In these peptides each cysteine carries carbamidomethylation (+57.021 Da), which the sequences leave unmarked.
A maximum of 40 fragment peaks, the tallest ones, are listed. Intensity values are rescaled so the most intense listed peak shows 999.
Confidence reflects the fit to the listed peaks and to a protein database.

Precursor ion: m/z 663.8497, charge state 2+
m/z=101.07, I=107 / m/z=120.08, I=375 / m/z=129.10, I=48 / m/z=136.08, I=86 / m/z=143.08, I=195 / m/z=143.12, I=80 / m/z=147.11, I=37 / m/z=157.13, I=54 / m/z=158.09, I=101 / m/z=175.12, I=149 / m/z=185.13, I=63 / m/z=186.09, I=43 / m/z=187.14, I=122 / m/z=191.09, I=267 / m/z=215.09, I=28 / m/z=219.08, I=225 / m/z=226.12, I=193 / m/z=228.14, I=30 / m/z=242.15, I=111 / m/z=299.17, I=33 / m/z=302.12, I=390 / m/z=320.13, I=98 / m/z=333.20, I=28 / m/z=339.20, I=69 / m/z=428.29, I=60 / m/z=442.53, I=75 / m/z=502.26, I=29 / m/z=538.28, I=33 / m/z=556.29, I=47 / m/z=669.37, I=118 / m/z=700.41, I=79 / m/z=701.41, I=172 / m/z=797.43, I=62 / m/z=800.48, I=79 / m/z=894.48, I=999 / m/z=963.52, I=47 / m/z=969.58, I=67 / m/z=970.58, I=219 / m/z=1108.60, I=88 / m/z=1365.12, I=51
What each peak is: 175.12 y1 +R | 556.29 y4 +YAF | 669.37 y5 +L | 797.43 y6 +Q | 894.48 y7 +P | 219.08 b2 +SM | 320.13 b3 +T | 158.09 y1-NH3 | 538.28 y4-H2O | 302.12 b3-H2O | 191.09 a2 | 226.12 internal-PQ | 242.15 internal-QL | 339.20 internal-LPQ | 101.07 imm. Q | 120.08 imm. F | 136.08 imm. Y
Likeliest peptide: SMTLPQLYAFR (confidence 99%)
Molecular formula: C61H95N15O16S | Intensity explained: 66% | Backbone bonds with an ion: 7 of 10 | Measured neutral mass: 1325.685 Da | Order not shown by the fragments: S1-M2, Y8-F10

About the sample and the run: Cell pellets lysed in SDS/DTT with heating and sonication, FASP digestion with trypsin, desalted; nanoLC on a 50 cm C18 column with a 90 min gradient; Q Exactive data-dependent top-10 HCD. Conditions of this sample: material: cell pellet. Proteolytic enzyme: trypsin. MS/MS acquired on Q Exactive.